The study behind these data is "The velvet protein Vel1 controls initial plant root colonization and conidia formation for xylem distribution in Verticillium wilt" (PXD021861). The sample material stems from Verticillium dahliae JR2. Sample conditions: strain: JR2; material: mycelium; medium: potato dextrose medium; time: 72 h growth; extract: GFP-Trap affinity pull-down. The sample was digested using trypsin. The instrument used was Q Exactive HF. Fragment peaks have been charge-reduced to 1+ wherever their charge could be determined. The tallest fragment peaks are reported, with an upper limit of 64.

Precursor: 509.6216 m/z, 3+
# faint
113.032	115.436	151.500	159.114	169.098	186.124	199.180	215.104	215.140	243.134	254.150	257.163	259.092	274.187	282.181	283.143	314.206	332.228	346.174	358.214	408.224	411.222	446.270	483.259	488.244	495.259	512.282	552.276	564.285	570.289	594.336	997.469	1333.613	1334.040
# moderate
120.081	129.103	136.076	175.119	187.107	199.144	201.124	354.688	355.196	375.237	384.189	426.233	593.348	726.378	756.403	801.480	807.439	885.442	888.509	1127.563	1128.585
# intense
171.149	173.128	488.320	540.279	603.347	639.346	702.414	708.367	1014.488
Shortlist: {"[Carbamidomethyl]-VPTANVSVVDLTVR": "75%"}
Peak identities:
* 175.119 = y(1)
* 274.187 = y(2)
* 375.237 = y(3)
* 488.320 = y(4)
* 603.347 = y(5)
* 702.414 = y(6)
* 801.480 = y(7)
* 888.509 = y(8)
* 254.150 = b(2)
* 355.196 = b(3)
* 426.233 = b(4)
* 540.279 = b(5)
* 639.346 = b(6)
* 726.378 = b(7)
* 257.163 = y(2)-NH3
* 358.214 = y(3)-NH3
* 408.224 = b(4)-H2O
* 708.367 = b(7)-H2O
* 807.439 = b(8)-H2O
* 129.103 = a(1)
* 512.282 = a(5)
* 159.114 = internal-VS-CO
* 169.098 = internal-VS-H2O
* 171.149 = internal-VV-CO
* 173.128 = internal-TV-CO
* 187.107 = internal-VS
* 199.144 = internal-VV
* 201.124 = internal-TV
* 215.104 = internal-VD
* 215.140 = internal-LT
* 314.206 = internal-LTV
* 384.189 = internal-PTAN
* 483.259 = internal-PTANV
* 570.289 = internal-PTANVS